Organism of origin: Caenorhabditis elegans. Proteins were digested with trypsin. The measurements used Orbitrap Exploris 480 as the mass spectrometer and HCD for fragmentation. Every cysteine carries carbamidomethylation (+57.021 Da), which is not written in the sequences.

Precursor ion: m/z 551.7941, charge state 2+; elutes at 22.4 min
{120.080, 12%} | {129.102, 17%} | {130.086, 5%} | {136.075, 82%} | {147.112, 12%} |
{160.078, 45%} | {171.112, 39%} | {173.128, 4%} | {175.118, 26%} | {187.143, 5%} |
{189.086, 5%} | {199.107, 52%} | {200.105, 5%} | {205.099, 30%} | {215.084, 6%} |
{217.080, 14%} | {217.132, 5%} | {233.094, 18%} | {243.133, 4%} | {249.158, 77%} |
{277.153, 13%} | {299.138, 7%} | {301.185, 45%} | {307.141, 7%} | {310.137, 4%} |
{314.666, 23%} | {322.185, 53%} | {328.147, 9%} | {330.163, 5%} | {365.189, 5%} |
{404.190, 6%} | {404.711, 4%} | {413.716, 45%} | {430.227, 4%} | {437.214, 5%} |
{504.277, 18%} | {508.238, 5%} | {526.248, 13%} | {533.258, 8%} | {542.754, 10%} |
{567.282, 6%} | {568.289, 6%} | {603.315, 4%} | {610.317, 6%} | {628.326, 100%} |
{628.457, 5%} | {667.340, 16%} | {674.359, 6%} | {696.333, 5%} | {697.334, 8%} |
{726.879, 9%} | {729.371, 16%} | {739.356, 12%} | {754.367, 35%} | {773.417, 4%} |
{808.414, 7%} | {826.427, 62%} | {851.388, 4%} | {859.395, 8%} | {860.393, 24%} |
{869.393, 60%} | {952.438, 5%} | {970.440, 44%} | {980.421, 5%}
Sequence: LYPTPTEPGK - high, 99%
Modifications: none
Chemical formula: C51H79N11O16
Precursor error: +2.7 ppm
Explained intensity: 53%
Protein match: Argonaute protein wago-4 (wago-4, O62275)
Protein's organism: Caenorhabditis elegans
Observed mass: 1101.574 Da
Residues whose order the peaks leave open: L1-Y2, P5-T6, P8-G9
Matched peaks: 628.326 is y6 | 136.075 is imm(Y) | 249.158 is a2 | 826.427 is y8 | 199.107 is PT internal | 413.716 is y8 2+ | 301.185 is y3 | 171.112 is PT-CO internal | 314.666 is y6 2+ | 129.102 is y1-H2O | 729.371 is y7 | 526.248 is PTPTE internal | 277.153 is b2 | 147.112 is y1 | 328.147 is PTE internal | 808.414 is y8-H2O | 610.317 is y6-H2O | 365.189 is y7 2+ | 130.086 is y1-NH3 | 404.711 is y8-H2O 2+ | 430.227 is y4 | 310.137 is PTE-H2O internal